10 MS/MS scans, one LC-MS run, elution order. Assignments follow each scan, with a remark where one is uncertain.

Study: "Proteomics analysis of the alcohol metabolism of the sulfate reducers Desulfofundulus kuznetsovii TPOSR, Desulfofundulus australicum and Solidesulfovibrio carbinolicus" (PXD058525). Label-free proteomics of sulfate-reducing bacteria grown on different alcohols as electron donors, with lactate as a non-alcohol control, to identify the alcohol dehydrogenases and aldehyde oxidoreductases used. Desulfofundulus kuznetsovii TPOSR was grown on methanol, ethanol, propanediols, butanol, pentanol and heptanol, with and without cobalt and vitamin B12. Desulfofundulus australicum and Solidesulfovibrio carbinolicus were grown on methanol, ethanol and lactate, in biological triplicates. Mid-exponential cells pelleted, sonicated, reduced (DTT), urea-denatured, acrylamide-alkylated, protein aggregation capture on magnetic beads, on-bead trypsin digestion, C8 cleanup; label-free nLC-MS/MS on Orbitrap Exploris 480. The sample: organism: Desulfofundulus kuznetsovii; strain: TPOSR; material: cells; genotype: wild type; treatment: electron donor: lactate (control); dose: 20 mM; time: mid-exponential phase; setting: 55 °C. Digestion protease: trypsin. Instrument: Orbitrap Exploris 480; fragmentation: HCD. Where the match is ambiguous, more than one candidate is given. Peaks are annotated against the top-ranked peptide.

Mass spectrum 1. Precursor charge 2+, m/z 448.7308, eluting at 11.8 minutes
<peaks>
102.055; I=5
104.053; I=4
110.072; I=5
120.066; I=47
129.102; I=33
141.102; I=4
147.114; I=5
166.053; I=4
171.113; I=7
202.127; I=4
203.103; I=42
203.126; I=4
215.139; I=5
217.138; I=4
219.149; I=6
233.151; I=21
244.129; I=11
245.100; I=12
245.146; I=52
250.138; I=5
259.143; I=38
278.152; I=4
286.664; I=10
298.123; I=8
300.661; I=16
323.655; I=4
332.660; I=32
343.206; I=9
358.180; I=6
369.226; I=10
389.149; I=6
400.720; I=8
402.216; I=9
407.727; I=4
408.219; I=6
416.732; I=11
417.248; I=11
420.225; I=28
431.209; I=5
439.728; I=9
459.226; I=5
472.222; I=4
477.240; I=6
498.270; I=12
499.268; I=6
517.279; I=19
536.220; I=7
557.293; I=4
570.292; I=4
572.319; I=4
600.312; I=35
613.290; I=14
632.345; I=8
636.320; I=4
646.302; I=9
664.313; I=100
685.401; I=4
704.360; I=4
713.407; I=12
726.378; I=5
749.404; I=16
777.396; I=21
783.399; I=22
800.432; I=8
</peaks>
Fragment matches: 102.055 -> y1-H2O; 104.053 -> imm. M; 120.066 -> y1; 215.139 -> y2-H2O; 233.151 -> y2; 250.138 -> b5-H2O++; 259.143 -> b5++; 323.655 -> b6-H2O++; 332.660 -> b6++; 358.180 -> internal-PM(ox)I; 389.149 -> internal-GSPM(ox); 402.216 -> b4-H2O; 416.732 -> precursor-CH4SO++; 420.225 -> b4; 439.728 -> precursor-H2O++; 459.226 -> y4-H2O; 477.240 -> y4; 499.268 -> b5-H2O; 517.279 -> b5; 557.293 -> y6-CH4SO; 600.312 -> b6-CH4SO; 636.320 -> a6; 646.302 -> b6-H2O; 664.313 -> b6; 704.360 -> y7-CH4SO; 749.404 -> a7; 777.396 -> b7
Match: KFGSPM(ox)IT
P(correct): 0.95
Calculated mass: 895.4473 Da
Mass error: -0.3 ppm
Explained intensity: 54%

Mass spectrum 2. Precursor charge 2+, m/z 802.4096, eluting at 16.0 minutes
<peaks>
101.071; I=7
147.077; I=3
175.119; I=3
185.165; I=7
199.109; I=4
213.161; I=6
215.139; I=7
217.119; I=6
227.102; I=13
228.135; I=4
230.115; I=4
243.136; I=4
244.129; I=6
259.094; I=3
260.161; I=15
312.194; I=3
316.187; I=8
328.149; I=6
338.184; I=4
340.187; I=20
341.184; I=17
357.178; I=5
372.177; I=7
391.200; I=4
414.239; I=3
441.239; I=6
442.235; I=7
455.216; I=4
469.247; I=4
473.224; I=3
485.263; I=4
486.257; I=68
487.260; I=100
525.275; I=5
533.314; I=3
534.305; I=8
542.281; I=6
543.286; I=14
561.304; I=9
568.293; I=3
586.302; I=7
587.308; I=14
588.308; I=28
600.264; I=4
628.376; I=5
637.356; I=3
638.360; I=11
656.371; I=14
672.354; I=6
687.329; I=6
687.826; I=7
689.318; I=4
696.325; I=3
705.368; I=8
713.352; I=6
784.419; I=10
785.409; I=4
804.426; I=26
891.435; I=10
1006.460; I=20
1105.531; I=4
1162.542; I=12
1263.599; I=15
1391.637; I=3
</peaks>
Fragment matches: 101.071 -> imm. Q; 175.119 -> y1; 185.165 -> a2; 213.161 -> b2; 338.184 -> y2; 534.305 -> y4; 687.329 -> y13-H2O++; 687.826 -> y13-NH3++; 696.325 -> y13++; 705.368 -> y6; 891.435 -> y8; 1006.460 -> y9; 1105.531 -> y10; 1162.542 -> y11; 1263.599 -> y12
Match: VLQTGVDGEGNPVYR
P(correct): 0.99
Calculated mass: 1602.8002 Da
Mass error: +2.8 ppm
Explained intensity: 19%
Source protein: DUF1659 domain-containing protein (SAMN02745219_02188, A0A1M6I201)

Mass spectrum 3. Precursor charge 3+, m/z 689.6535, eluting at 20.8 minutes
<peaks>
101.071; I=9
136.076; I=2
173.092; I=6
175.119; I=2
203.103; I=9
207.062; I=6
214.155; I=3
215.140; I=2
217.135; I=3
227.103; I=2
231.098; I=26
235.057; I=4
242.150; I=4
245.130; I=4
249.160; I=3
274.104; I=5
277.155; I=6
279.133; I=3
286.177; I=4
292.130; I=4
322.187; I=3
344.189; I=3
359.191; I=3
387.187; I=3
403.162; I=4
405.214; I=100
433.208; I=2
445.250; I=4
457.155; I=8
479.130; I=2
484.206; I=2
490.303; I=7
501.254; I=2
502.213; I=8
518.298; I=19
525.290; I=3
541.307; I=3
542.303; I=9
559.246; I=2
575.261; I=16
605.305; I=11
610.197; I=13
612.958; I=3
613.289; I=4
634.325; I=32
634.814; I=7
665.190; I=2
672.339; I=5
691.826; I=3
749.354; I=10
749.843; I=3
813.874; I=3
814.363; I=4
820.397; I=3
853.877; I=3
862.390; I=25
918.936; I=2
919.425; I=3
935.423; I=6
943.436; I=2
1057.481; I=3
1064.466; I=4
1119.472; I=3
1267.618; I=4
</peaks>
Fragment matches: 175.119 -> y1; 203.103 -> a2; 231.098 -> b2; 322.187 -> y2; 457.155 -> internal-PEDD; 575.261 -> y15+++; 605.305 -> y5; 612.958 -> y16+++; 613.289 -> y16+++ 13C; 691.826 -> y12++; 813.874 -> y14++; 853.877 -> y15-NH3++; 862.390 -> y15++; 918.936 -> y16++; 943.436 -> y8; 1057.481 -> y9; 1267.618 -> y11
Match: TELPEDDPLNSNHPGEFR
P(correct): 0.99
Calculated mass: 2065.9341 Da
Mass error: +2.2 ppm
Explained intensity: 27%

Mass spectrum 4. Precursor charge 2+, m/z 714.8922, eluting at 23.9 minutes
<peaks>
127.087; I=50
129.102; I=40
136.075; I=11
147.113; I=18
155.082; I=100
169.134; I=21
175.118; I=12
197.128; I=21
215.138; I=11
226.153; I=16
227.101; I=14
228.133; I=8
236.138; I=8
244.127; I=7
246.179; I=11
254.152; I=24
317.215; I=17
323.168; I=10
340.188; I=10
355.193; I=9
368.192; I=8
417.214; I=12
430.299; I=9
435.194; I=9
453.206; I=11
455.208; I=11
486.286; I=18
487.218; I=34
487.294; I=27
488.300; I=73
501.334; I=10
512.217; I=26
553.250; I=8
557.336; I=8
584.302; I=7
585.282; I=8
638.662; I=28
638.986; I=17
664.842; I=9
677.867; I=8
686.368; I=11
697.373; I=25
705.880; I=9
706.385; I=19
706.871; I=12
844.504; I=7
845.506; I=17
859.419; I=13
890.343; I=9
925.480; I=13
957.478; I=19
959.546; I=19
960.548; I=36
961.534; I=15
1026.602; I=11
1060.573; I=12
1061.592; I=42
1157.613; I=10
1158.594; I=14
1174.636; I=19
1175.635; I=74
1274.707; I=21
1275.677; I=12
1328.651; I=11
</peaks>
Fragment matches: 127.087 -> a2; 129.102 -> y1-H2O; 147.113 -> y1; 155.082 -> b2; 226.153 -> a3; 236.138 -> b3-H2O; 246.179 -> y2; 254.152 -> b3; 317.215 -> y3; 368.192 -> b4; 430.299 -> y4; 501.334 -> y5; 705.880 -> precursor-NH3++; 706.385 -> precursor-NH3++ 13C; 844.504 -> y8; 845.506 -> y8 13C; 959.546 -> y9; 960.548 -> y9 13C; 1060.573 -> y10; 1157.613 -> y11-NH3; 1174.636 -> y11; 1175.635 -> y11 13C
Match: GPVNTDETIALAVK selected as M+1
P(correct): 0.99
Calculated mass: 1426.7668 Da
Explained intensity: 44%
Source protein: Pyruvate kinase C-terminal domain-containing protein (SAMN02745218_02195, A0A1M5BGC8)

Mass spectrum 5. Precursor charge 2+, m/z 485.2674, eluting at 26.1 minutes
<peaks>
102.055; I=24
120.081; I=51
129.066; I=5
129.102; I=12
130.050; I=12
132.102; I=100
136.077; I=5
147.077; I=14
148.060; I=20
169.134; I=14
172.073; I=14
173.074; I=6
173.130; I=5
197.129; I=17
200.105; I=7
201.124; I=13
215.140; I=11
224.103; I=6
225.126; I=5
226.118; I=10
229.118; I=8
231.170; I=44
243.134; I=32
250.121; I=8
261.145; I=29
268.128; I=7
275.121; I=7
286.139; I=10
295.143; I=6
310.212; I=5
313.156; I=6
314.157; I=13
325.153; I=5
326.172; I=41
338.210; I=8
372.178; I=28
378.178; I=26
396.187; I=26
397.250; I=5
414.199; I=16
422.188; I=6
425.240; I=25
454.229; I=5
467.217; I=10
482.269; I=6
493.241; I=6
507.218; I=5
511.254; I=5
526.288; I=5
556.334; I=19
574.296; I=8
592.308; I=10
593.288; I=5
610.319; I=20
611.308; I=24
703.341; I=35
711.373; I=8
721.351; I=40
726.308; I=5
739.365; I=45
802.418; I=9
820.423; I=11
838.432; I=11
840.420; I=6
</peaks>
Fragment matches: 102.055 -> imm. E; 129.066 -> b2; 132.102 -> y1; 226.118 -> b3; 231.170 -> y2; 268.128 -> internal-PST-H2O; 286.139 -> internal-PST; 295.143 -> b4-H2O; 313.156 -> b4; 326.172 -> internal-PVE; 396.187 -> b5-H2O; 414.199 -> b5; 425.240 -> internal-PVEV; 493.241 -> b6-H2O; 511.254 -> b6; 556.334 -> y5; 592.308 -> b7-H2O; 610.319 -> b7; 611.308 -> internal-PSTPVE; 711.373 -> a8; 721.351 -> b8-H2O; 739.365 -> b8; 820.423 -> b9-H2O; 838.432 -> b9
Match: AGPSTPVEVL
P(correct): 0.99
Calculated mass: 968.5179 Da
Mass error: +2.5 ppm
Explained intensity: 51%
Source protein: Translation initiation factor IF-2 (infB, A0A1M6B4N7)

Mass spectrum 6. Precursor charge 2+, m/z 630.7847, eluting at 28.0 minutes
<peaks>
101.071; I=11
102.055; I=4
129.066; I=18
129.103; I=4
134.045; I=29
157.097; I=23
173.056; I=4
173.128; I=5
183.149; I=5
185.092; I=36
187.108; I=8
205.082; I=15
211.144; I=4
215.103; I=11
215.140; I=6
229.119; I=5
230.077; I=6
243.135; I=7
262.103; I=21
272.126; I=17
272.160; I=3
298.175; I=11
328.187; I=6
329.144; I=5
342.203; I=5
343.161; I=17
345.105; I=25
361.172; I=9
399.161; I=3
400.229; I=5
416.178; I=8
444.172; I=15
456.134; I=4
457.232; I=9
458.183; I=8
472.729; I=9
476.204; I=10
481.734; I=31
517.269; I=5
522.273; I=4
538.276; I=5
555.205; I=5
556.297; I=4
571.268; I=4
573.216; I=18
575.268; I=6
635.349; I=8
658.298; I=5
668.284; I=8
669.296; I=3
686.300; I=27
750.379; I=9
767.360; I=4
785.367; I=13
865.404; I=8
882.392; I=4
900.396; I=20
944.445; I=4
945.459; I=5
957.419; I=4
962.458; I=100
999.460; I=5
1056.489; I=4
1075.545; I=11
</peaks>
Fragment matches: 102.055 -> imm. E; 134.045 -> y1; 173.056 -> b2; 205.082 -> y2; 230.077 -> b3; 262.103 -> y3; 272.126 -> internal-GDV; 328.187 -> internal-LVD; 329.144 -> internal-GGDV; 342.203 -> internal-VEL; 343.161 -> y4-H2O; 345.105 -> b4; 361.172 -> y4; 416.178 -> a5; 444.172 -> b5; 457.232 -> internal-DVEL; 476.204 -> y5; 555.205 -> b6-H2O; 573.216 -> b6; 575.268 -> y6; 668.284 -> b7-H2O; 686.300 -> b7; 767.360 -> b8-H2O; 785.367 -> b8; 882.392 -> b9-H2O; 900.396 -> b9; 999.460 -> b10; 1056.489 -> b11
Match: DGGDVELVDVGAD
P(correct): 0.99
Calculated mass: 1259.5517 Da
Mass error: +2.5 ppm
Explained intensity: 44%

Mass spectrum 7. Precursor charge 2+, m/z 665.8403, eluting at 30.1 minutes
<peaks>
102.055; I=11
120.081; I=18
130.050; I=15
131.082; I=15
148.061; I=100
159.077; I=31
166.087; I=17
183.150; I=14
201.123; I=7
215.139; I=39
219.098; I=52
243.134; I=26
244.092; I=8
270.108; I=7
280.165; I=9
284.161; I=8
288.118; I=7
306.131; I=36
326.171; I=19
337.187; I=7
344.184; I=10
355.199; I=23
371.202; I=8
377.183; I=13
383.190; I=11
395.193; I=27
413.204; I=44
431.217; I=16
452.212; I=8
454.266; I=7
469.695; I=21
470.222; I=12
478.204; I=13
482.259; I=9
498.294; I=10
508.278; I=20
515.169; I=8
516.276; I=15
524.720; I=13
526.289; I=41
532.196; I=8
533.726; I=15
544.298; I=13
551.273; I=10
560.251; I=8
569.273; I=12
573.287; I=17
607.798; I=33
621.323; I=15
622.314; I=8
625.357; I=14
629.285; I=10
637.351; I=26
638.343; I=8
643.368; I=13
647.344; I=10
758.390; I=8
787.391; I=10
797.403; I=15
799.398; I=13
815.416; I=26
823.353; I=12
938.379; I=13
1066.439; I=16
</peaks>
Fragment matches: 102.055 -> a1; 130.050 -> y1-H2O; 131.082 -> internal-SA-CO; 148.061 -> y1; 159.077 -> internal-SA; 201.123 -> internal-SI; 215.139 -> a2; 219.098 -> y2; 243.134 -> b2; 270.108 -> internal-DGP; 288.118 -> y3-H2O; 306.131 -> y3; 326.171 -> b3-H2O; 344.184 -> b3; 355.199 -> internal-GPIS; 383.190 -> internal-DGPI; 413.204 -> b4-H2O; 431.217 -> b4; 526.289 -> b5-H2O; 544.298 -> b5; 573.287 -> y6; 625.357 -> b6-H2O; 643.368 -> b6; 758.390 -> b7; 787.391 -> y8; 797.403 -> b8-H2O; 815.416 -> b8
Match: EITSIVDGPISAE
P(correct): 0.99
Calculated mass: 1329.6664 Da
Mass error: -0.2 ppm
Explained intensity: 57%
Source protein: Probable transaldolase (tal, A0A1M6KCQ2)

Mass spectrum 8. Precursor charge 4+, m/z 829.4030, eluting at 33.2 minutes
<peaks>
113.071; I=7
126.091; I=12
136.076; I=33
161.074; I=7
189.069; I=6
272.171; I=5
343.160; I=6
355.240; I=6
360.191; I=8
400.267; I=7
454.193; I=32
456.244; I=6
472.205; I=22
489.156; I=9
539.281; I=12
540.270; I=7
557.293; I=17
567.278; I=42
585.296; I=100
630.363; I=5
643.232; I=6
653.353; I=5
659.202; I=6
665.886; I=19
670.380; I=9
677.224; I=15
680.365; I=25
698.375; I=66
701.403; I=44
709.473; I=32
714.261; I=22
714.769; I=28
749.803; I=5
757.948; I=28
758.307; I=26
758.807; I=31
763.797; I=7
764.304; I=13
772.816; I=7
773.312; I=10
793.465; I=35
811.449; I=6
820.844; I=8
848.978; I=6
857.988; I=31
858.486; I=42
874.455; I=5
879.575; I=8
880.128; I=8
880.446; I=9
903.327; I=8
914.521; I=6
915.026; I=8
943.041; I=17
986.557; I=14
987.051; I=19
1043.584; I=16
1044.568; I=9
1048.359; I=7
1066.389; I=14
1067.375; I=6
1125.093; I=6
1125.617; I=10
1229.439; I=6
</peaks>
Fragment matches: 136.076 -> imm. Y; 161.074 -> a2; 189.069 -> b2; 272.171 -> y2; 355.240 -> y6++; 400.267 -> y3; 630.363 -> y12++; 659.202 -> b8-H2O; 665.886 -> y13++; 677.224 -> b8; 701.403 -> y14++; 709.473 -> y6; 757.948 -> y15++; 793.465 -> y16++; 848.978 -> y17-H2O++; 857.988 -> y17++; 858.486 -> y17++ 13C; 879.575 -> y8; 880.128 -> y25+++; 914.521 -> y18++; 915.026 -> y18++ 13C; 943.041 -> y19++
Match: GMSGDGGDP(ox)EYYNAGLEAIAAEGGHGIPVIKPR
P(correct): 0.85
Calculated mass: 3313.5674 Da
Mass error: +4.7 ppm
Explained intensity: 35%
Source protein: L-lactate oxidase (SAMN02745218_00301, A0A1M4TH22)

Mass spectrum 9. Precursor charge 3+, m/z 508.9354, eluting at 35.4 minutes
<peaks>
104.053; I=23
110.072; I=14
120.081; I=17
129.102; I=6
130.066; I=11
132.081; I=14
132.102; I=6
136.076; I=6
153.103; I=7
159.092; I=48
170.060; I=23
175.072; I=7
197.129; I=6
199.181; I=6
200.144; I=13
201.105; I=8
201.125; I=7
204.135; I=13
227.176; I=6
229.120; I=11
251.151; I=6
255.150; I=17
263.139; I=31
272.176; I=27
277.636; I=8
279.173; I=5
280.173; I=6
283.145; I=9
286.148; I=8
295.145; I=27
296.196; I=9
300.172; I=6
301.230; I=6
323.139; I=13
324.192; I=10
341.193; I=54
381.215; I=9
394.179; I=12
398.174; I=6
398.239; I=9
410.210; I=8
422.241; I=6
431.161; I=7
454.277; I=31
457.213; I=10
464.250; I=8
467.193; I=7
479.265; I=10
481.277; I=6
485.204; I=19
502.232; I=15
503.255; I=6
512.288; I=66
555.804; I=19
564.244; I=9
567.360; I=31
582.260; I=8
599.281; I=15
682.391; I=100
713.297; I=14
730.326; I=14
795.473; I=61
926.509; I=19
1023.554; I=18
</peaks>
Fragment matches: 104.053 -> imm. M; 110.072 -> imm. H; 129.102 -> y1-H2O; 159.092 -> imm. W; 199.181 -> internal-II-CO; 201.125 -> internal-LD-CO; 204.135 -> y2; 227.176 -> internal-II; 229.120 -> internal-LD; 251.151 -> internal-IH; 272.176 -> a2; 300.172 -> b2; 341.193 -> y3; 398.239 -> y7++; 431.161 -> internal-DSPM; 454.277 -> y4; 457.213 -> internal-PMID; 479.265 -> internal-DIIH; 502.232 -> b4; 503.255 -> precursor-NH3+++; 512.288 -> y9++; 555.804 -> y10++; 567.360 -> y5; 599.281 -> b5; 682.391 -> y6; 730.326 -> b6; 795.473 -> y7; 926.509 -> y8; 1023.554 -> y9
Match: WLDSPMIDIIHGK
P(correct): 0.99
Calculated mass: 1523.7806 Da
Mass error: +2.4 ppm
Explained intensity: 63%
Source protein: Succinate dehydrogenase / fumarate reductase flavoprotein subunit (SAMN02745218_02776, A0A1M5DB92)

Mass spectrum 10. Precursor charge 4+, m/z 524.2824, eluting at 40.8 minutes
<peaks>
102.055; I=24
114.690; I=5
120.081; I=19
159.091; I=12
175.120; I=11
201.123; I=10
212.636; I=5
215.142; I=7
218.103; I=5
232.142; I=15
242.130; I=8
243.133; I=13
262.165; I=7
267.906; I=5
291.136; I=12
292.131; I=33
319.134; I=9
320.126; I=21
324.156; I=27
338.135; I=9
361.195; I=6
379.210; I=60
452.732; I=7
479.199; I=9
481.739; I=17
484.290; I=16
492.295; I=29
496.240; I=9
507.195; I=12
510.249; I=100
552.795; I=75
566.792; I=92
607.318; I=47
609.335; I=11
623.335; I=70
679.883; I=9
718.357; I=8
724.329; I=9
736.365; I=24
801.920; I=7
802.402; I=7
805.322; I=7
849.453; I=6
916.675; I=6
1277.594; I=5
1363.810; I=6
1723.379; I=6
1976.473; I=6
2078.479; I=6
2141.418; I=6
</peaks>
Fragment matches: 102.055 -> imm. E; 120.081 -> imm. F; 175.120 -> y1; 215.142 -> internal-LE-CO; 232.142 -> y2; 243.133 -> internal-LE; 379.210 -> y3; 481.739 -> b8++; 484.290 -> b4; 492.295 -> y4; 510.249 -> b9++; 566.792 -> b10++; 607.318 -> y5; 623.335 -> b11++; 679.883 -> b12++; 718.357 -> y6-H2O; 736.365 -> y6; 801.920 -> b14++; 849.453 -> y7
Match: DRVIPHEDGILLEDIFGR
P(correct): 0.50
Not ruled out: DRVIPHEDGLLLEDIFGR, probability 0.50